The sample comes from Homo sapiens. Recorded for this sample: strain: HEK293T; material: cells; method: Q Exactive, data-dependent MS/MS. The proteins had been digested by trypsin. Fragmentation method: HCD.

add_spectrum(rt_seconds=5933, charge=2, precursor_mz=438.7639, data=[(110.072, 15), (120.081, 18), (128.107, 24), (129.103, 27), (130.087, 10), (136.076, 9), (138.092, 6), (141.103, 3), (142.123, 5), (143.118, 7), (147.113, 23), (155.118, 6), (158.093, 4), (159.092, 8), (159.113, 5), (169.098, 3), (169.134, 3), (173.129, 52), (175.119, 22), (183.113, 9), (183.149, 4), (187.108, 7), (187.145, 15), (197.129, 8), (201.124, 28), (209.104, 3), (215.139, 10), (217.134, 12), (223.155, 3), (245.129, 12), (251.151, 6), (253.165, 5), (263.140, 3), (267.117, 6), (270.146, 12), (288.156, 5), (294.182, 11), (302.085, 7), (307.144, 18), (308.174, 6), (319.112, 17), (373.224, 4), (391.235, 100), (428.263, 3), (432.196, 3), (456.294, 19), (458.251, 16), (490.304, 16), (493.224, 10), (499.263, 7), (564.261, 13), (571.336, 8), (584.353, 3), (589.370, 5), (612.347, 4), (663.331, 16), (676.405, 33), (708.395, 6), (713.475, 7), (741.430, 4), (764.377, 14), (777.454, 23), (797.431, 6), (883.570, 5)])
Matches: {"VTSVVPFK": 0.99}
Modifications: none
Chemical formula: C42H69N9O11
Calculated mass: 875.5117 Da
Mass error: +1.8 ppm
Share of listed intensity explained: 55%
Bonds covered: 7 of 7
From protein: Activity-dependent neuroprotector homeobox protein 2 (ADNP2, Q6IQ32)
Location: 1011-1018
Taxon: Homo sapiens
Precursor neutral mass: 875.513 Da
Residues the ladder does not order: none
What each peak is: 147.113: y1, 294.182: y2, 391.235: y3, 490.304: y4, 589.370: y5, 676.405: y6, 777.454: y7, 201.124: b2, 288.156: b3, 129.103: y1-H2O, 130.087: y1-NH3, 373.224: y3-H2O, 183.113: b2-H2O, 270.146: b3-H2O, 173.129: a2, 159.113: int. SV-CO, 169.098: int. SV-H2O, 169.134: int. VP-CO, 187.108: int. SV, 197.129: int. VP, 217.134: int. PF-CO, 245.129: int. PF, 120.081: imm F